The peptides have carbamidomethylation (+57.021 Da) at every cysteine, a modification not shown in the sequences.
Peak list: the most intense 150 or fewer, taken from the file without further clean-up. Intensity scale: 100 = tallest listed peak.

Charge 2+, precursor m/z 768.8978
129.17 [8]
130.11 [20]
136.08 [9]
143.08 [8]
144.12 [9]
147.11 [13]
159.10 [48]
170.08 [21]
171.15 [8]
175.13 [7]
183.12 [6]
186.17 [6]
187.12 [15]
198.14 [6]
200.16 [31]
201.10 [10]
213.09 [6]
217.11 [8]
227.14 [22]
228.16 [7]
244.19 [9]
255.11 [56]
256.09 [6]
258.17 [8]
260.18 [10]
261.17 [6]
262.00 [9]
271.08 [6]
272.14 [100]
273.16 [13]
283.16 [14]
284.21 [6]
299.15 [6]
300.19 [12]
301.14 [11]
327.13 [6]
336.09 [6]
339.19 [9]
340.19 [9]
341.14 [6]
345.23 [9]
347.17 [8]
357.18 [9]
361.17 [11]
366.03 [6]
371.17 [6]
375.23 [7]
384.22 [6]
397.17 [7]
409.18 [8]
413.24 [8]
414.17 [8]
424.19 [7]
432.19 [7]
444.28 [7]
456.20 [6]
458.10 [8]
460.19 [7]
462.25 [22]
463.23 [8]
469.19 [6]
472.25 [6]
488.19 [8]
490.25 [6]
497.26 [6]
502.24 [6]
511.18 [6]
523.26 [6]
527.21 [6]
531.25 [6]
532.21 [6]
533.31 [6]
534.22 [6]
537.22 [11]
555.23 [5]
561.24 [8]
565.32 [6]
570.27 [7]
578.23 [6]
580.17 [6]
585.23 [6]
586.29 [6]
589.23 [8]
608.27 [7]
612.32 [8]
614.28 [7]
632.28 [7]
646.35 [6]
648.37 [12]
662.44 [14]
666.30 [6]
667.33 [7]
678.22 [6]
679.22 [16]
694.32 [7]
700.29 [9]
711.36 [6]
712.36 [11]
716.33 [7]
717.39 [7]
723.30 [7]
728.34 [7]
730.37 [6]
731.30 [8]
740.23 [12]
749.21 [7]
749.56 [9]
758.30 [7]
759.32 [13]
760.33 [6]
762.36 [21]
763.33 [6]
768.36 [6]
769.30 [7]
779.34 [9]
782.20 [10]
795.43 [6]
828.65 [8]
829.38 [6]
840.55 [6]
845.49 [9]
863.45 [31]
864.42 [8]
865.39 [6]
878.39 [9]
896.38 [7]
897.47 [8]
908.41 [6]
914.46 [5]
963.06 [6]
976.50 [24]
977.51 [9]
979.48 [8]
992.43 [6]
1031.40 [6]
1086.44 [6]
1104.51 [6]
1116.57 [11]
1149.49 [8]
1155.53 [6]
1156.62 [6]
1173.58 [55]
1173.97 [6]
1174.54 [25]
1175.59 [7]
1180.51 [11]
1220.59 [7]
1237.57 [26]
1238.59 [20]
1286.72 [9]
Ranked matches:
1. WLGGM(ox)LTNWTTIK, very high
Formula: C71H109N17O19S; Theoretical neutral mass: 1535.7806 Da; Precursor mass error: +0.3 ppm; Explained intensity: 27%; Bonds covered: 10 of 12; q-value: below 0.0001; Protein: Small ribosomal subunit protein uS2 (rpsB, Q116Q2); Protein positions: 96-108; Observed mass: 1535.781 Da
Explained peaks:
129.17 → y1-H2O
130.11 → y1-NH3
147.11 → y1
260.18 → y2
272.14 → a2
300.19 → b2
339.19 → b3-H2O
357.18 → b3
361.17 → y3
444.28 → y4-H2O
462.25 → y4
463.23 → y4 13C
561.24 → b5
648.37 → y5
762.36 → y6
763.33 → y6 13C
863.45 → y7
864.42 → y7 13C
976.50 → y8
977.51 → y8 13C
1180.51 → y10
1220.59 → y11-NH3
1237.57 → y11
1238.59 → y11 13C

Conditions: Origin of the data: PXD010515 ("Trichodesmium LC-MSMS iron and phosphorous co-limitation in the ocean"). Sample species: Trichodesmium erythraeum IMS101. Experimental condition: strain: IMS101. For digestion, trypsin was used. Acquisition was done on Orbitrap Fusion. Fragment tolerance: 0.5 m/z.